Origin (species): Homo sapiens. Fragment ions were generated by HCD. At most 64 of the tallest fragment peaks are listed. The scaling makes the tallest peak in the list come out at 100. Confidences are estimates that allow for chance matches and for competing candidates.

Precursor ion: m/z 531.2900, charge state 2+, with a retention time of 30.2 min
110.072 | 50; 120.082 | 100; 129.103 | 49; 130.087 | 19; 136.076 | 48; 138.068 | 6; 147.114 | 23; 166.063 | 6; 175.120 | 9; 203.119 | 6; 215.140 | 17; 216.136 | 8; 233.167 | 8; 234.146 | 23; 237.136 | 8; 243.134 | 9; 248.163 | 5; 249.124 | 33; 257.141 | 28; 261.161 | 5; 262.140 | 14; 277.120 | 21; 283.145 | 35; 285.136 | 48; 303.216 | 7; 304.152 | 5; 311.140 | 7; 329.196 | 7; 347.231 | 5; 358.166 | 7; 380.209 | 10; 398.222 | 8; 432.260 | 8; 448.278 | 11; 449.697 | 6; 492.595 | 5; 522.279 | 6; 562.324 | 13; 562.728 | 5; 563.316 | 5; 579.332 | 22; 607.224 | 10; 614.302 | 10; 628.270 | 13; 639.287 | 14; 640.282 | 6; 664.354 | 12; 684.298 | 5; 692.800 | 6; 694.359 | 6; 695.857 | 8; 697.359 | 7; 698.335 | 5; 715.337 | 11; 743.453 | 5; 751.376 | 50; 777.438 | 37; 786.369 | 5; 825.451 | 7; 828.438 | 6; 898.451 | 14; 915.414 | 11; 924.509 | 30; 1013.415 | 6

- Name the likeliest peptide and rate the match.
  HFITDTLSK
Assignment confidence: 0.90
Next best: none

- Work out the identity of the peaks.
    110.072 imm H
  120.082 imm F
  129.103 y1-H2O
  130.087 y1-NH3
  147.114 y1
  215.140 internal IT
  216.136 y2-H2O
  233.167 internal FI-CO
  234.146 y2
  257.141 a2
  261.161 internal FI
  285.136 b2
  347.231 y3
  380.209 b3-H2O
  398.222 b3
  448.278 y4
  522.279 precursor-H2O²⁺
  614.302 b5
  664.354 y6
  715.337 b6
  777.438 y7
  828.438 b7
  924.509 y8

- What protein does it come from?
  DNA polymerase beta (POLB, P06746), residues 222 to 230.

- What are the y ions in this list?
  y1, y2, y3, y4, y6, y7 and y8.